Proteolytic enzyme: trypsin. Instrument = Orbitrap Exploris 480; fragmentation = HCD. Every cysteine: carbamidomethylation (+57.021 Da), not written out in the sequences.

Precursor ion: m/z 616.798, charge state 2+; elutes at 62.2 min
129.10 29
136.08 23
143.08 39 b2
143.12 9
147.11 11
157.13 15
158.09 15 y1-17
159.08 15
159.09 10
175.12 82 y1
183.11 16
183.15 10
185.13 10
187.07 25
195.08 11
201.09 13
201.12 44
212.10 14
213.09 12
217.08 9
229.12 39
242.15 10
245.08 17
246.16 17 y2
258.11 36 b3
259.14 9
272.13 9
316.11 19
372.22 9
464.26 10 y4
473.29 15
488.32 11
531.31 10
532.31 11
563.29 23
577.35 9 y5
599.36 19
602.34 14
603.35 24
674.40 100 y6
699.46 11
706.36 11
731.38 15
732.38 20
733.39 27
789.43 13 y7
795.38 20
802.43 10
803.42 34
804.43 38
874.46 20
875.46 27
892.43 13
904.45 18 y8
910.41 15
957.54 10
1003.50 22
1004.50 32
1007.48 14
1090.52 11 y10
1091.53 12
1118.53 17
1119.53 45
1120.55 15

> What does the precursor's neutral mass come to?
1231.581 Da; that is (m/z − 1.00728) times 2.

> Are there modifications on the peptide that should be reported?
No, none.

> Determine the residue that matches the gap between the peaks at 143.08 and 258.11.
The distance between the peaks is 115.03, which fits the residue mass of aspartate (D), 115.03.

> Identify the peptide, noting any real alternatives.
1. AADADDPLFAAR (confident, 99%)

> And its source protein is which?
Methylase of polypeptide chain release factors (hemK1, Q1LJI4), residues 355 to 366.

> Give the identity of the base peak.
The ion observed at m/z 674.40 is y6. It represents the last 6 residues (PLFAAR), charge 1+.

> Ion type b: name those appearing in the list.
b2 and b3.